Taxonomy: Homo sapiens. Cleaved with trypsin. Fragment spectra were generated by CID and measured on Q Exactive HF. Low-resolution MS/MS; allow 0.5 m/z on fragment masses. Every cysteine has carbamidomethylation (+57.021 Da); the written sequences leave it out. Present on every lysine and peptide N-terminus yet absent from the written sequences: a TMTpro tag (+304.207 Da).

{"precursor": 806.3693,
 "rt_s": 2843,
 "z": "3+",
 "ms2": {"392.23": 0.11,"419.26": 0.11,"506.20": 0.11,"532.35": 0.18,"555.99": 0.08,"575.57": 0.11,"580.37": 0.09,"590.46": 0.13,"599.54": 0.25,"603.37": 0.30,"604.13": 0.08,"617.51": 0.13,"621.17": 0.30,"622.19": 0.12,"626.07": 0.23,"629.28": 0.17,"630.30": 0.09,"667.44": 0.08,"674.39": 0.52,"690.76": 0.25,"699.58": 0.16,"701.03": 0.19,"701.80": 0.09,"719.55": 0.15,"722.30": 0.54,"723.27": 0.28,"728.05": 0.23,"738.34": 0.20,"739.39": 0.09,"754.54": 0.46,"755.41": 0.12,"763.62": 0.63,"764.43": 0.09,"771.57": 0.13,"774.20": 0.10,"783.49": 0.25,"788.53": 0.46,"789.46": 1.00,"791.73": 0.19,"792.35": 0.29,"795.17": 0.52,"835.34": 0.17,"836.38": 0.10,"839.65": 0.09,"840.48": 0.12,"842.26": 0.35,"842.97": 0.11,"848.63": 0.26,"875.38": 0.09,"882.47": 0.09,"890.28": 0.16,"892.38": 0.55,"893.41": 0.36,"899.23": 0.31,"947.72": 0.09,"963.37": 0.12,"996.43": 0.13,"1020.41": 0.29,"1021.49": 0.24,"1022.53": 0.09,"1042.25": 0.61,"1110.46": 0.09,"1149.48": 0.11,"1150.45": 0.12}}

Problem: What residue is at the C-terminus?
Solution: Arginine (R).

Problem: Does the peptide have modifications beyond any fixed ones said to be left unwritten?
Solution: No, none.

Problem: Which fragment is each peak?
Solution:
* 763.62 = b14(2+)
* 1042.25 = b20(2+)
* 892.38 = y8
* 722.30 = y6
* 754.54 = b14-H2O(2+)
* 893.41 = y8+i
* 899.23 = b17(2+)
* 621.17 = y5
* 1020.41 = y10
* 792.35 = b15(2+)
* 723.27 = y6+i
* 848.63 = b16(2+)
* 1021.49 = y10+i
* 728.05 = b13(2+)
* 738.34 = b5
* 835.34 = y7
* 699.58 = b12(2+)
* 996.43 = b8
* 622.19 = y5+i
* 840.48 = y17(2+)
* 963.37 = y9
* 506.20 = y4
* 392.23 = b1 or y3
* 1149.48 = y11
* 836.38 = y7+i
* 1110.46 = b9
* 580.37 = b3
* 739.39 = b5+i
* 882.47 = b7

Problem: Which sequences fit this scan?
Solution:
1. STSSAGSNNSAEGAGLTDNGCR | very strong, 99%

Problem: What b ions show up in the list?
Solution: b3, b5, b7, b8, b9, b12, b13, b14, b15, b16, b17 and b20.

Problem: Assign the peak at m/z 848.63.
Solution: The ion b16(2+) accounts for m/z 848.63: the first 16 residues (STSSAGSNNSAEGAGL), charge 2+.

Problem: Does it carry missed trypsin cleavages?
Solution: Missed sites: 0.